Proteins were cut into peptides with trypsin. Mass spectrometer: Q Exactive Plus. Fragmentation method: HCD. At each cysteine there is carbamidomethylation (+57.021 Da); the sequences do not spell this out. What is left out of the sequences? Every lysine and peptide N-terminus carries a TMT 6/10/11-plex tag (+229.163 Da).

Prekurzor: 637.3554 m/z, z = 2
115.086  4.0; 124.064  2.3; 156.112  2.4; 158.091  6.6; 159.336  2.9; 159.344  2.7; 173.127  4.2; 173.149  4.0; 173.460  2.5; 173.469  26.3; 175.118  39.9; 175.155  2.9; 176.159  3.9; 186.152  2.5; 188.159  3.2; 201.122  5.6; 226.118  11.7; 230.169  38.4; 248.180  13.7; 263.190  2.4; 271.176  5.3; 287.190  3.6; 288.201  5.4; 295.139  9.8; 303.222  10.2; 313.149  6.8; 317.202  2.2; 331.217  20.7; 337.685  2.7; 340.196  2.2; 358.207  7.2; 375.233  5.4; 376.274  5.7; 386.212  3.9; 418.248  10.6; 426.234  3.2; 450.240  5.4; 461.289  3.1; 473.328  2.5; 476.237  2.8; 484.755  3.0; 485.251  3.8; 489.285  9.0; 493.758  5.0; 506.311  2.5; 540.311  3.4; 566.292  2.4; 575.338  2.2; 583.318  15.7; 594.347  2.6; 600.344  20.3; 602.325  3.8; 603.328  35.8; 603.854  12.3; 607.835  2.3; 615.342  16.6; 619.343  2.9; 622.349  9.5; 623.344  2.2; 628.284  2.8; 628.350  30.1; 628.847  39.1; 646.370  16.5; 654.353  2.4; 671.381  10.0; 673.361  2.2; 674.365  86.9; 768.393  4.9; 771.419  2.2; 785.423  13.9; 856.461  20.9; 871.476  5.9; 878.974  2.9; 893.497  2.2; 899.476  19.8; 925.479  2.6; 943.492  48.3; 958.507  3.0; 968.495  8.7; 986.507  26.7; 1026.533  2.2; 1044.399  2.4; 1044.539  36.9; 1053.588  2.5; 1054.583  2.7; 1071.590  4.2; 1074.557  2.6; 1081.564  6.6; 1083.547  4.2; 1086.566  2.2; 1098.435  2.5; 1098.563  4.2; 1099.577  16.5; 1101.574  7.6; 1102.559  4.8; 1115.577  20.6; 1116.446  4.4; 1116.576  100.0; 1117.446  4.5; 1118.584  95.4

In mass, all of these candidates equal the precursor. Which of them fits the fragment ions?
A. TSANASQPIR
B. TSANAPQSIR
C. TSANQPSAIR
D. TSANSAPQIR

Best fit: B
Series b and y, matched ions: 14 for A, 16 for B, 12 for C and 12 for D.

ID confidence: 0.99
Labelled peaks: 175.118 y1, 288.201 y2, 375.233 y3, 600.344 y5, 671.381 y6, 785.423 y7, 856.461 y8, 943.492 y9, 331.217 b1, 418.248 b2, 489.285 b3, 603.328 b4, 674.365 b5, 771.419 b6, 899.476 b7, 986.507 b8, 158.091 y1-NH3, 271.176 y2-NH3, 358.207 y3-NH3, 583.318 y5-NH3, 654.353 y6-NH3, 768.393 y7-NH3, 925.479 y9-H2O, 968.495 b8-H2O, 303.222 a1, 461.289 a3, 646.370 a5, 871.476 a7, 958.507 a8, 628.350 parent-H2O^2+, 628.847 parent-NH3^2+, 173.127 int(SI-CO), 201.122 int(SI), 226.118 int(PQ), 295.139 int(PQS-H2O), 313.149 int(PQS), 426.234 int(PQSI), 230.169 whole tag